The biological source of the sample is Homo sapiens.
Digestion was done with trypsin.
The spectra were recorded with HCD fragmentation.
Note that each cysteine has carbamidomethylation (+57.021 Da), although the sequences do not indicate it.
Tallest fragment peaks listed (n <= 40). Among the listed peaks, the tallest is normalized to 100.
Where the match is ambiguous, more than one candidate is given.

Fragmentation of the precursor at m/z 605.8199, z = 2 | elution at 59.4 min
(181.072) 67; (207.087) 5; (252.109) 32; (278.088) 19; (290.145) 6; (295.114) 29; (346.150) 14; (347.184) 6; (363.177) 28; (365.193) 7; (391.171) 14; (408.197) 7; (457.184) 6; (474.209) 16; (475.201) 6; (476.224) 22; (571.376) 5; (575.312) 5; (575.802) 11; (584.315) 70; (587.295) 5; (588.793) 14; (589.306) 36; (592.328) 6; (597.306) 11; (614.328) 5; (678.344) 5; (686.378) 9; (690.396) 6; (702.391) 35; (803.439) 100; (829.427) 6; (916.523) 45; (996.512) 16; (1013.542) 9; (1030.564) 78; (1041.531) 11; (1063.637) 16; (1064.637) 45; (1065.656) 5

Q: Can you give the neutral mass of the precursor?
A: Neutral mass: 1209.625 Da; formula: (m/z − 1.00728) × 2.

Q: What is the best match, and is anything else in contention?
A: [Carbamyl]-HNITLLWDR (prob. 0.99)

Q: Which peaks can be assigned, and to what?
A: 290.145 -> y2 +DR; 476.224 -> y3 +W; 589.306 -> y4 +L; 702.391 -> y5 +L; 803.439 -> y6 +T; 916.523 -> y7 +I; 1030.564 -> y8 +N; 181.072 -> b1 +[Carbamyl]-H; 295.114 -> b2 +N; 408.197 -> b3 +I; 1013.542 -> y8-NH3; 278.088 -> b2-NH3; 391.171 -> b3-NH3; 597.306 -> p-NH3 2+

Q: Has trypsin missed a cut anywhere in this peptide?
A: None were missed.

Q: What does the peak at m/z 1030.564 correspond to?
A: m/z: 1030.564 | Ion: y8 | Description: the last 8 residues (NITLLWDR), charge 1+

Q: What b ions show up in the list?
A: b1, b2 and b3.